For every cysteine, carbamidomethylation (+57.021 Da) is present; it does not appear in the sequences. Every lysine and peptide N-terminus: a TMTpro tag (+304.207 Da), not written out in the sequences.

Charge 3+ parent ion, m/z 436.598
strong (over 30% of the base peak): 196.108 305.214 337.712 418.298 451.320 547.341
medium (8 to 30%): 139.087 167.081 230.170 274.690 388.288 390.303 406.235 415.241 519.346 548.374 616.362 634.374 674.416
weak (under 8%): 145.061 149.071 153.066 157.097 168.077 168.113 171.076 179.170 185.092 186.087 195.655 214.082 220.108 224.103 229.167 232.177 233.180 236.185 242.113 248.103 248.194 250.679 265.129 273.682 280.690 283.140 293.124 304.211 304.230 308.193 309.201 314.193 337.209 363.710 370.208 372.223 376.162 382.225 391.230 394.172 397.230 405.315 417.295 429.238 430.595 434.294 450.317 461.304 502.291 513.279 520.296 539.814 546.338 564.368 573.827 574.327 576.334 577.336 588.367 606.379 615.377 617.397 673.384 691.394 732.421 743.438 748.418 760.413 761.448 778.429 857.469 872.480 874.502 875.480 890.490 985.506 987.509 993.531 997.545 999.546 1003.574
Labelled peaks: y(1) = 451.320 | y(2) = 548.374 | y(2) 2+ = 274.690 | y(3) = 617.397 | y(3) 2+ = 309.201 | b(4) = 691.394 | b(5) = 760.413 | b(6) = 857.469 | y(1)-NH3 = 434.294 | b(4)-H2O = 673.384 | a(5) = 732.421 | precursor-H2O 3+ = 430.595 | whole tag = 305.214
Sequence: VAESS[-18.0106]PK - favoured, 75%
Neutral mass: 1306.772 Da

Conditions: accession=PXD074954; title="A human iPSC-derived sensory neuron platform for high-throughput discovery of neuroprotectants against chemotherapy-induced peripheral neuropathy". The material is from Homo sapiens. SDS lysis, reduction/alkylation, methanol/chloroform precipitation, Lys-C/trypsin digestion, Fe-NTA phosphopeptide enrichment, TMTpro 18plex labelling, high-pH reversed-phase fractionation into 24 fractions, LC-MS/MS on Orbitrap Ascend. The sample was digested using trypsin. Instrument and fragmentation method: Orbitrap Ascend, HCD.